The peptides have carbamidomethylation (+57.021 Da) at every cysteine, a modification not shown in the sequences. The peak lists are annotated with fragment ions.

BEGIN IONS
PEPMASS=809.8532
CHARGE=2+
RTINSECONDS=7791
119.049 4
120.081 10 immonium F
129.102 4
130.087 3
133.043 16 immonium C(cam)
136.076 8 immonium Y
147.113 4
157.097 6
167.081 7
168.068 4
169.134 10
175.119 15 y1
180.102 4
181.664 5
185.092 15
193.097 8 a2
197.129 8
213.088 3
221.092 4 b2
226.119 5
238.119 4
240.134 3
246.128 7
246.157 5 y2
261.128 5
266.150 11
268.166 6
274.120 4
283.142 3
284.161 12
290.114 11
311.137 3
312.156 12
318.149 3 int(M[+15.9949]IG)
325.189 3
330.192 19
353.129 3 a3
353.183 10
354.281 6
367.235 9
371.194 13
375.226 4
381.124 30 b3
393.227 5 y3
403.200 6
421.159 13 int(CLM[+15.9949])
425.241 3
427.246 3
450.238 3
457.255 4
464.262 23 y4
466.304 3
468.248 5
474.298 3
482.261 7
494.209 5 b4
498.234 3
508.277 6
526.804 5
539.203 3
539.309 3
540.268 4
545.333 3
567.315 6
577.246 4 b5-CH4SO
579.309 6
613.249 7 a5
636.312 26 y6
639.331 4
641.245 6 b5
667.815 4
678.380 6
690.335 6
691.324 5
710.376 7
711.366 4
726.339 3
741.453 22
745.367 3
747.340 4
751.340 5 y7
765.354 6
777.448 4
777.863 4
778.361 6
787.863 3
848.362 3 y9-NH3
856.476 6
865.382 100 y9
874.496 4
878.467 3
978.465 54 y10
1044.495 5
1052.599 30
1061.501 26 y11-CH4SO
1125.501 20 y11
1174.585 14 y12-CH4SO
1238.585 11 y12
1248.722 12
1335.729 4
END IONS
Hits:
1) GYCLM[+15.9949]IGGDGDAFAR, high
Calculated monoisotopic mass: 1617.6916 Da; Precursor mass error: +0.2 ppm; Matched intensity: 48%; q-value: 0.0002; Protein's organism: Mycobacterium tuberculosis; Measured neutral mass: 1617.692 Da; Residues whose order the peaks leave open: G1-Y2, G10-D11

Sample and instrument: The sample was prepared from Mycobacterium tuberculosis H37Rv. The peptides result from digestion with trypsin. The spectra were recorded on Orbitrap Eclipse.